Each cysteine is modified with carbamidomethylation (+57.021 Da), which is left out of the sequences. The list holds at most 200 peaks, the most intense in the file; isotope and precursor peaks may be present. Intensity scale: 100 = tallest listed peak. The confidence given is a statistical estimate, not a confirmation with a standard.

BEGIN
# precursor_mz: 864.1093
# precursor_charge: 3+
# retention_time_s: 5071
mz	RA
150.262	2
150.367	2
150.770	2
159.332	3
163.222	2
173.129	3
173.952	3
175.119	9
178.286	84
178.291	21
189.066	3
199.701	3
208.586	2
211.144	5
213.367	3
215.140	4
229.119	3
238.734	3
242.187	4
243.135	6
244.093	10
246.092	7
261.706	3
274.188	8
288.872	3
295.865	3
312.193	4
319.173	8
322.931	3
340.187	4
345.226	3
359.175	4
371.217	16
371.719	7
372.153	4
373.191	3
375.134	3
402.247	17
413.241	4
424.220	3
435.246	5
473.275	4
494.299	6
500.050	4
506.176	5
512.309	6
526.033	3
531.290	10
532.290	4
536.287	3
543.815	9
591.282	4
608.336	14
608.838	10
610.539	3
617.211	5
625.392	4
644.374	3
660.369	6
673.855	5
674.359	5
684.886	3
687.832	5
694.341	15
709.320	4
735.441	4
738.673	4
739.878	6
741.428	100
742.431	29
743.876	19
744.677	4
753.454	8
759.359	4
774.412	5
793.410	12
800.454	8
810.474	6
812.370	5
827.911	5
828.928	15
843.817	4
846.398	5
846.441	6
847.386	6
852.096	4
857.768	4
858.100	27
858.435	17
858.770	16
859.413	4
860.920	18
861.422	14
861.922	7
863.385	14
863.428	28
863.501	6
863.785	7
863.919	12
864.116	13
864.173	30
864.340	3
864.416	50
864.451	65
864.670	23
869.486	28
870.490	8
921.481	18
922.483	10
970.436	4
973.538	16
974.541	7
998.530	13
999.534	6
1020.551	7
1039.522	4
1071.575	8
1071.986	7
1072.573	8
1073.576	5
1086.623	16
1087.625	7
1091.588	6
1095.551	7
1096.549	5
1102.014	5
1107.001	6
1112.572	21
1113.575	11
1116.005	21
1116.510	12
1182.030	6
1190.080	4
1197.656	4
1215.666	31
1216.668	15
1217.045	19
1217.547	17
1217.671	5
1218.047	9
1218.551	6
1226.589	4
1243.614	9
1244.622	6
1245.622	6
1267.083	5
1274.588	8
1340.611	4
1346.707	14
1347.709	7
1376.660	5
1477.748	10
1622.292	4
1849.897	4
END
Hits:
  TPLTVLQGYLEMMNEQPLEGAVR selected as M+1, 90%
Modifications: none | Cleavages seen: 20 of 22 | Stretches of unproven order: T1-L3
Annotation:
  175.119 y1
  211.144 internal PL
  215.140 internal LT
  243.135 internal LE
  244.093 internal NE
  246.092 internal MN
  274.188 y2
  312.193 b3
  340.187 internal PLE
  345.226 y3
  371.217 y7^2
  371.719 y7^2 iso1
  372.153 internal NEQ
  375.134 internal MNE
  402.247 y4
  413.241 b4
  435.246 y8^2
  494.299 b5-18
  506.176 internal EMMN
  512.309 b5
  531.290 y5
  532.290 y5 iso1
  625.392 b6
  644.374 y6
  687.832 y12^2
  735.441 b7-18
  741.428 y7
  742.431 y7 iso1
  753.454 b7
  810.474 b8
  857.768 precursor-18^3
  858.100 precursor-17^3
  858.435 precursor-17^3 iso1
  858.770 precursor-17^3 iso2
  869.486 y8
  870.490 y8 iso1
  973.538 b9
  974.541 b9 iso1
  998.530 y9
  999.534 y9 iso1
  1086.623 b10
  1087.625 b10 iso1
  1095.551 y10-17
  1096.549 y10-17 iso1
  1112.572 y10
  1113.575 y10 iso1
  1197.656 b11-18
  1215.666 b11
  1216.668 b11 iso1
  1217.671 b11 iso2
  1226.589 y11-17
  1243.614 y11
  1244.622 y11 iso1
  1245.622 y11 iso2
  1346.707 b12
  1347.709 b12 iso1
  1477.748 b13

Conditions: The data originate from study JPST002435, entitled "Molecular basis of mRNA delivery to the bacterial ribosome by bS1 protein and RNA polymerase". The sample originates from Escherichia coli. Sample conditions: fraction: peptide SEC fraction 6. Peptides were produced with trypsin as the protease. Acquisition details: instrument Orbitrap Fusion Lumos, fragmentation HCD.